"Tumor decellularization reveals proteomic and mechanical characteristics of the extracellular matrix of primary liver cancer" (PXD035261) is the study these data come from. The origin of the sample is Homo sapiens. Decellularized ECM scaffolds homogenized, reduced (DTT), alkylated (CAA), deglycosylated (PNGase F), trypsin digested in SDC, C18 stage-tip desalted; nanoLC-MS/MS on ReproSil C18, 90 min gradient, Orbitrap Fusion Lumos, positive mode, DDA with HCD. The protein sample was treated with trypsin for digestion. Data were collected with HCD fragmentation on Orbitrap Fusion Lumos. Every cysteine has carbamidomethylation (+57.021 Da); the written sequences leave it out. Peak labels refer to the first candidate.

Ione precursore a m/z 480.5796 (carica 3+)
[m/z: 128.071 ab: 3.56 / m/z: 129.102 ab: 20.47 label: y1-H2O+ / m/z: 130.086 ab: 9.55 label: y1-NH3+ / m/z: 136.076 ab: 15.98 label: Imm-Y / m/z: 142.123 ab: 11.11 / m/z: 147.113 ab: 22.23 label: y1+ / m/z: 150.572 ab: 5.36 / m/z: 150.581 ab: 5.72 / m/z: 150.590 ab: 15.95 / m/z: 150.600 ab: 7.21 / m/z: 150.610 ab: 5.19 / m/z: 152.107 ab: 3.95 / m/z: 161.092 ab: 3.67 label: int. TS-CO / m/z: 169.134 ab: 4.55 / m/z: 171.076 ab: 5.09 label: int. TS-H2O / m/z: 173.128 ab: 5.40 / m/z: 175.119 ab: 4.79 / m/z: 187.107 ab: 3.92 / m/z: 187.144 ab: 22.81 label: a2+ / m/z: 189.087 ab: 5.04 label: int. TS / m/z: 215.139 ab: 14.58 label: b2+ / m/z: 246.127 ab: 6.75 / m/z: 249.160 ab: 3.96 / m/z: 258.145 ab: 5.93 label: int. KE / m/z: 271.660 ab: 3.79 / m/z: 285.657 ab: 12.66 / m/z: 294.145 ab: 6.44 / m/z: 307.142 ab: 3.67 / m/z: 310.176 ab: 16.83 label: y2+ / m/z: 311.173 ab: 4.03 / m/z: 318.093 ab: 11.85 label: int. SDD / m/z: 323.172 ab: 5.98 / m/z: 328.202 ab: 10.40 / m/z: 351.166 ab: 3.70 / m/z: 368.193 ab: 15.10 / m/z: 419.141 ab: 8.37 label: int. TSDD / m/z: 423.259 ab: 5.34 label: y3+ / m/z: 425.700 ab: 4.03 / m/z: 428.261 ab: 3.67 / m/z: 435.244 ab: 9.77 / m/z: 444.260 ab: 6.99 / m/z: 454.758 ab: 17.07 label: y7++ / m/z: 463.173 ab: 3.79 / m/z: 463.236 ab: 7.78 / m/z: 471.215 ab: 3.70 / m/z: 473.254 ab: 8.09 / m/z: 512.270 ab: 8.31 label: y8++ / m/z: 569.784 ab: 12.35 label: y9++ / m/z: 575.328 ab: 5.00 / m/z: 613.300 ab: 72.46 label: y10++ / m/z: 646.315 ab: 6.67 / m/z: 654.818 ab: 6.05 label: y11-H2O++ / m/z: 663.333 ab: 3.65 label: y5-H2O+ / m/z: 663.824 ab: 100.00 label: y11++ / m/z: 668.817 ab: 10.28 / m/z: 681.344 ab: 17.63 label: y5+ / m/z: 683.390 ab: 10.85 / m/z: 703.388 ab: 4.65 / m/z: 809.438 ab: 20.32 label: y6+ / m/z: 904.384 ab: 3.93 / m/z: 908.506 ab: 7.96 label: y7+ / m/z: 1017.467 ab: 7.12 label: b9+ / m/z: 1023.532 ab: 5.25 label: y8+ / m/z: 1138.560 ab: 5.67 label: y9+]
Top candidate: LTSDDVKEQ[+0.9840]IYK, 98%
Formula: C63H102N14O24; Error: -1.5 ppm; Bonds covered: 10 of 11; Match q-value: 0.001; Source protein: Small ribosomal subunit protein uS15 (RPS13, P62277); Protein's organism: Homo sapiens; Precursor neutral mass: 1438.717 Da